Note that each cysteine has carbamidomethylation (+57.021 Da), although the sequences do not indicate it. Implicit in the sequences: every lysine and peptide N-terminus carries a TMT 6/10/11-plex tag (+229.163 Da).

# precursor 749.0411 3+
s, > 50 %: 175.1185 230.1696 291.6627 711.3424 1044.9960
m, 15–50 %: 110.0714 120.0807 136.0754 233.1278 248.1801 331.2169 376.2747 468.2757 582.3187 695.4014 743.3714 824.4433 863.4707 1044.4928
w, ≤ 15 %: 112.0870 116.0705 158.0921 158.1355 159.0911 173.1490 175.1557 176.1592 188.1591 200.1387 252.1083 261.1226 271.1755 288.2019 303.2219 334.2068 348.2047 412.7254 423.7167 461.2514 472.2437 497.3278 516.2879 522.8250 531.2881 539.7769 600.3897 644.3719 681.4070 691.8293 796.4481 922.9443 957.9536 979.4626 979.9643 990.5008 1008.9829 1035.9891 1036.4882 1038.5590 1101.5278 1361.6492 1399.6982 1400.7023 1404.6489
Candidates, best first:
1. THNLEPYFESFINNLR, carrying a sodium ion in place of a proton (+21.982 Da) at an undetermined site (prob. 0.90)
Protein's organism: Homo sapiens
Measured neutral mass: 2244.101 Da
Ion assignments:
110.0714: immonium H
112.0870: immonium R-NH3
120.0807: immonium F
136.0754: immonium Y
158.0921: y(1)-NH3
175.1185: y(1)
230.1696: cleaved tag
233.1278: int PY-CO
252.1083: int HN
261.1226: int PY
271.1755: y(2)-NH3
288.2019: y(2)
291.6627: b(3)++
303.2219: a(1)
331.2169: b(1)
348.2047: b(4)++
423.7167: b(5)++
468.2757: b(2)
472.2437: b(6)++
516.2879: y(4)
582.3187: b(3)
691.8293: b(9)++
695.4014: b(4)
743.3714: p-NH3+++
863.4707: y(7)
957.9536: y(15)++
979.4626: b(14)++
979.9643: b(14)++ iso1
1399.6982: y(11)
1400.7023: y(11) iso1

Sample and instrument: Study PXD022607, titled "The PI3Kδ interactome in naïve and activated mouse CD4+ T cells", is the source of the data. The sample was prepared from Mus musculus. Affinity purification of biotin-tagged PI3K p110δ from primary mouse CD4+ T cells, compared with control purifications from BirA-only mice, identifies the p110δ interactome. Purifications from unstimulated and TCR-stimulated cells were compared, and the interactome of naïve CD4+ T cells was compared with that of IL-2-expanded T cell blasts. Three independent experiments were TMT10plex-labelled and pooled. Sample details: material: CD4+ T cell blasts; extract: streptavidin affinity purification; mixed: p110δ-AviTag vs control pull-down, unstimulated vs TCR-stimulated. The proteins were cleaved with trypsin. The instrument in this experiment was Q Exactive Plus; ions were fragmented by HCD.